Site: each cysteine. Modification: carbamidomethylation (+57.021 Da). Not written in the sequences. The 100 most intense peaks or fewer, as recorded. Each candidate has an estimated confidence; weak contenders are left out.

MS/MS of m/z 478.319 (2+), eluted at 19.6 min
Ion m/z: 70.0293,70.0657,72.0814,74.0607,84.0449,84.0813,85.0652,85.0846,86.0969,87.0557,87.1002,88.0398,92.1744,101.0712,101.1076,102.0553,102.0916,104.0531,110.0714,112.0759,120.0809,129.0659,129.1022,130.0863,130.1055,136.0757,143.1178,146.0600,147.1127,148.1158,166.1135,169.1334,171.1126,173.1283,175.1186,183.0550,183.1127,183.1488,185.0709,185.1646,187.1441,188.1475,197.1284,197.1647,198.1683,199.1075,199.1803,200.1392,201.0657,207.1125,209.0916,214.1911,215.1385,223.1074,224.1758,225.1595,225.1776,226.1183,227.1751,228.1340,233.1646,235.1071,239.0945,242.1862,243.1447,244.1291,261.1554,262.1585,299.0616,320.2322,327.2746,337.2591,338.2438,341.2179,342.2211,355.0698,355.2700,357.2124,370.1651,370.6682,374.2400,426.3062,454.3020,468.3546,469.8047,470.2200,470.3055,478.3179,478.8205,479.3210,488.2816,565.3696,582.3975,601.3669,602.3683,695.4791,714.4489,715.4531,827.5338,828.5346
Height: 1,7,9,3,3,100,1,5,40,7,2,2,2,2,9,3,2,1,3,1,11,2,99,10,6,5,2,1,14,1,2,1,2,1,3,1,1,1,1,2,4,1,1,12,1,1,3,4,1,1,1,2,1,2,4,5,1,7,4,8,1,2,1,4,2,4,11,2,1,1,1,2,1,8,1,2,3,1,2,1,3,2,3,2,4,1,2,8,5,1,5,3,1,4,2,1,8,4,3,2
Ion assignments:
| m/z | ion |
|---|---|
| 84.0813 | immonium K-NH3 |
| 85.0846 | immonium K-NH3 13C |
| 86.0969 | immonium L/I |
| 87.0557 | immonium N |
| 87.1002 | immonium L/I 13C |
| 101.1076 | a1 |
| 129.1022 | y1-H2O |
| 130.0863 | y1-NH3 |
| 130.1055 | y1-H2O 13C |
| 147.1127 | y1 |
| 148.1158 | y1 13C |
| 214.1911 | a2 |
| 224.1758 | b2-H2O |
| 225.1595 | b2-NH3 |
| 225.1776 | b2-H2O 13C |
| 242.1862 | b2 |
| 243.1447 | y2-H2O |
| 244.1291 | y2-NH3 |
| 261.1554 | y2 |
| 262.1585 | y2 13C |
| 327.2746 | a3 |
| 337.2591 | b3-H2O |
| 338.2438 | b3-NH3 |
| 341.2179 | internal LLN |
| 342.2211 | internal LLN 13C |
| 355.2700 | b3 |
| 357.2124 | y3-NH3 |
| 374.2400 | y3 |
| 454.3020 | internal LLLN |
| 468.3546 | b4 |
| 469.8047 | p-NH3^2 |
| 470.3055 | p-NH3^2 13C |
| 478.3179 | p^2 |
| 478.8205 | p^2 13C |
| 479.3210 | p^2 13C2 |
| 488.2816 | y4 |
| 565.3696 | b5-NH3 |
| 582.3975 | b5 |
| 601.3669 | y5 |
| 602.3683 | y5 13C |
| 695.4791 | b6 |
| 714.4489 | y6 |
| 715.4531 | y6 13C |
| 827.5338 | y7 |
| 828.5346 | y7 13C |
Putative IDs:
#1 KLLLNINK: 0.99
Share of listed intensity explained: 75%; Cleavages seen: 7 of 7; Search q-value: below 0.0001; Precursor neutral mass: 954.623 Da; Order not shown by the fragments: none

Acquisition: Taxonomy: Aliivibrio salmonicida LFI1238. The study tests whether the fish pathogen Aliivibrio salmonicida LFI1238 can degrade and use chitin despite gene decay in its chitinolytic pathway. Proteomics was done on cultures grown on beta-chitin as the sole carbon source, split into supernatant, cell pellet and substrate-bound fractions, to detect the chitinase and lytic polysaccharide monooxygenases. Experimental condition: strain: LFI1238; medium: minimal medium with 1% beta-chitin as sole carbon source; time: mid-exponential phase. Cleavage enzyme: trypsin. Instrument = Q Exactive; fragmentation = HCD.